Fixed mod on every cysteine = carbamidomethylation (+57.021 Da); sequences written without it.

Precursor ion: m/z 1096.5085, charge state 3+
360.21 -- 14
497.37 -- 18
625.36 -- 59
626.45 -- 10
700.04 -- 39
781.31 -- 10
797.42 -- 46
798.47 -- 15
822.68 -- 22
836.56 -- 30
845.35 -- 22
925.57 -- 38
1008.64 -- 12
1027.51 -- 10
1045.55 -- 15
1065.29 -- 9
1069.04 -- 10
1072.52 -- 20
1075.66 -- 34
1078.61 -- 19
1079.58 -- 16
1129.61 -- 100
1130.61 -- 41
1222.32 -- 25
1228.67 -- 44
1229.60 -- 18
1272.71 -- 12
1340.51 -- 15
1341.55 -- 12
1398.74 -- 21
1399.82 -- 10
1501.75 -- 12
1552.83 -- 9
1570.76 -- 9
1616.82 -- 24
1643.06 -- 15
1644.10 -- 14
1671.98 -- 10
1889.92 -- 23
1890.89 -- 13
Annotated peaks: 360.21 y3 +GQR; 497.37 y4 +H; 625.36 y6 +GA; 797.42 y8 +GD; 925.57 y9 +Q; 1072.52 y10 +F; 1129.61 y11 +G; 1228.67 y12 +V; 1398.74 y14 +GL; 700.04 y14 2+; 1570.76 y16 +GD; 1671.98 y17 +T; 836.56 y17 2+; 1008.64 y21 2+; 1065.29 y22 2+ +L; 1222.32 y25 2+ +SIN; 1340.51 y27 2+ +HV; 845.35 b8; 1045.55 b10 +SI; 1272.71 b12 +NL; 1501.75 b15 +SAA; 1616.82 b16 +D; 1889.92 b19 +TGD; 1552.83 y16-H2O; 1027.51 b10-H2O; 626.45 y6 isotope; 798.47 y8 isotope; 1130.61 y11 isotope; 1229.60 y12 isotope; 1399.82 y14 isotope; 1890.89 b19 isotope
Leading candidate: SM[Oxidation]TTGDHVSINLSAADTGDGLVGFQGDGAHGQR (confidence 99%)
PTMs: oxidation on M2; Mass error: +3.9 ppm; Matched intensity: 83%; Backbone bonds with an ion: 17 of 32

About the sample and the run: The sample is from Cutibacterium granulosum DSM 20700. Digestion enzyme: trypsin. The mass spectrometer used was Orbitrap Fusion Lumos, with CID as the fragmentation method. MS2 resolution: low (0.5 m/z tolerance).